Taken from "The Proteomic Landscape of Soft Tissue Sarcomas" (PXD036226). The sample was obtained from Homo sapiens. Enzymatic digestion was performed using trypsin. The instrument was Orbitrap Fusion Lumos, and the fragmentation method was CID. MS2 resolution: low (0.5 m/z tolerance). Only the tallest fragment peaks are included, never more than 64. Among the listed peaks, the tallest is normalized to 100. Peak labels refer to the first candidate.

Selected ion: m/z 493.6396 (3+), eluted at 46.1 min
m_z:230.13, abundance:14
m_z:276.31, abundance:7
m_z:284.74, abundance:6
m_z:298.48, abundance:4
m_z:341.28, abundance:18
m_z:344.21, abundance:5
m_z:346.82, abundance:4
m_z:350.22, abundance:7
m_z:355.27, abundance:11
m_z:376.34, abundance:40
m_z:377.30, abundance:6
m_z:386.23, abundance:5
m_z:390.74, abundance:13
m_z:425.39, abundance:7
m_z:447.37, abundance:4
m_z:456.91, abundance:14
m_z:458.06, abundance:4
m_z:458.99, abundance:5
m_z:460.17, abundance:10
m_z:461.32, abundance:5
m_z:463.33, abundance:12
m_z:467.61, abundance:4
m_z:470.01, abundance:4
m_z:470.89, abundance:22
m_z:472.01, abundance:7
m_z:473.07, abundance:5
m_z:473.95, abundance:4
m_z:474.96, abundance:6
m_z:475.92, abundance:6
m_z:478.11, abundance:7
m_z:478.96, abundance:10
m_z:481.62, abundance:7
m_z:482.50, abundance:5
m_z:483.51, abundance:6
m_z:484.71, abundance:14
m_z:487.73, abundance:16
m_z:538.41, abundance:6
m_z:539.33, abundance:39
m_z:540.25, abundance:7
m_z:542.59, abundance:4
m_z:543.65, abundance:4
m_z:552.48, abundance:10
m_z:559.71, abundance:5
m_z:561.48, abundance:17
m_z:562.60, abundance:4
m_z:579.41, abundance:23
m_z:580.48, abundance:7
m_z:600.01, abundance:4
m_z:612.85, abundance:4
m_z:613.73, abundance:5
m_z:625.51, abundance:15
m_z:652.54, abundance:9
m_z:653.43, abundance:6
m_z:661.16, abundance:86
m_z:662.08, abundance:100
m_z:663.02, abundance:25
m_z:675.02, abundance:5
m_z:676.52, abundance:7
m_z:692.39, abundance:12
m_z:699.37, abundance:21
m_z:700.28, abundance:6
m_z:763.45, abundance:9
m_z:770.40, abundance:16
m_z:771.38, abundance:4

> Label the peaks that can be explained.
376.34 y1; 539.33 y2; 699.37 y3; 770.40 y4; 386.23 b1; 355.27 b4++; 390.74 b5++; 470.89 b6++; 552.48 b7++; 579.41 b3-NH3; 487.73 p-H2O+++; 377.30 y1 isotope; 540.25 y2 isotope; 580.48 b3-NH3 isotope; 700.28 y3 isotope; 771.38 y4 isotope

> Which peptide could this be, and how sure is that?
(+229.16)-RPILAC(+57.02)YK(+229.16), probability 99%

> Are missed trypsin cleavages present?
Missed cleavages: none.

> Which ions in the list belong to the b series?
b1, b4, b5, b6 and b7.

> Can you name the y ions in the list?
y1, y2, y3 and y4.